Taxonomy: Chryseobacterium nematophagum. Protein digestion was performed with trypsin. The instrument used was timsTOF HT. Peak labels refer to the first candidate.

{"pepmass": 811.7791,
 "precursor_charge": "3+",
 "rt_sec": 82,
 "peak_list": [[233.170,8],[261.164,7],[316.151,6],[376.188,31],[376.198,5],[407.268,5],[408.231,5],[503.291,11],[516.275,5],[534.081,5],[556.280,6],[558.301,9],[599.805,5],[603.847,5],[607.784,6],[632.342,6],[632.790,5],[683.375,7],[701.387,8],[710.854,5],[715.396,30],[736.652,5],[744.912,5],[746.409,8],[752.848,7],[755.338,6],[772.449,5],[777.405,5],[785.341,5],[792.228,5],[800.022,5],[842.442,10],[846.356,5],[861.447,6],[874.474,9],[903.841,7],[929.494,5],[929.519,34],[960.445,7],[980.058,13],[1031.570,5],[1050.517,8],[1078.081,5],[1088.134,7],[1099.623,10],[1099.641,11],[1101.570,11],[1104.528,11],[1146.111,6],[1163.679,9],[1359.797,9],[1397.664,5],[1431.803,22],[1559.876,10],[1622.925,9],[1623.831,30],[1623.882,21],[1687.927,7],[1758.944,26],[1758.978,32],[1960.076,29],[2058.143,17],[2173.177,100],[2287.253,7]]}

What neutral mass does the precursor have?
First m/z − 1.00728, then × 3: 2432.315 Da.

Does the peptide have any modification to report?
None.

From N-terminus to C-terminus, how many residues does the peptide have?
A total of 22 residues.

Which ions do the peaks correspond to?
- 715.396: y6
- 929.519: y8 +TI
- 1099.641: y10 +GL
- 1359.797: y12 +FL
- 744.912: y13 2+ +E
- 1559.876: y14 +A
- 1687.927: y15 +Q
- 1758.978: y16 +A
- 980.058: y18 2+ +TV
- 2058.143: y19 +V
- 2173.177: y20 +D
- 261.164: b2 +FI
- 376.188: b3 +D
- 746.409: b7
- 874.474: b8 +Q
- 2287.253: b21
- 1078.081: y20-H2O 2+
- 558.301: b5-H2O
- 316.151: internal DVT

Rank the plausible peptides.
  FIDVTVAQAEFLGLTIPDKDLK, probability 99%

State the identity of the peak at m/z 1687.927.
You are looking at y15 at m/z 1687.927, which corresponds to the last 15 residues (QAEFLGLTIPDKDLK), charge 1+.

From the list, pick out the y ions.
y6, y8, y10, y12, y13, y14, y15, y16, y18, y19 and y20.